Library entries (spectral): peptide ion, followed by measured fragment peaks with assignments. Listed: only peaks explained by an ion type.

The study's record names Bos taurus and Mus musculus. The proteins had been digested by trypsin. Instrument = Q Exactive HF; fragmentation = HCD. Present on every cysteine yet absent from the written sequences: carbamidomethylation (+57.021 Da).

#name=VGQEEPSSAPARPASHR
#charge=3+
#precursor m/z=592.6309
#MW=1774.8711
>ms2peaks
* (129.103 44) (a2)
* (157.097 63) (b2)
* (175.119 157) (y1)
* (186.087 95) (internal-GQ)
* (240.099 36) (internal-QE-H2O)
* (257.161 31) (a3)
* (258.110 40) (internal-QE)
* (285.155 87) (b3)
* (315.130 40) (internal-GQE)
* (414.199 26) (b4)
* (446.249 60) (y8 2+)
* (481.766 32) (y9 2+)
* (525.283 46) (y10 2+)
* (567.300 60) (y5)
* (568.796 39) (y11 2+)
* (608.320 51) (y12-H2O 2+)
* (608.815 79) (y12-NH3 2+)
* (617.326 999) (y12 2+)
* (672.838 51) (y13-H2O 2+)
* (681.849 174) (y13 2+)
* (737.363 65) (y14-H2O 2+)
* (746.366 257) (y14 2+)
* (801.887 36) (y15-NH3 2+)
* (830.395 30) (y16-NH3 2+)
* (838.912 213) (y16 2+)
* (874.462 72) (y8-NH3)
Match confidence: near certain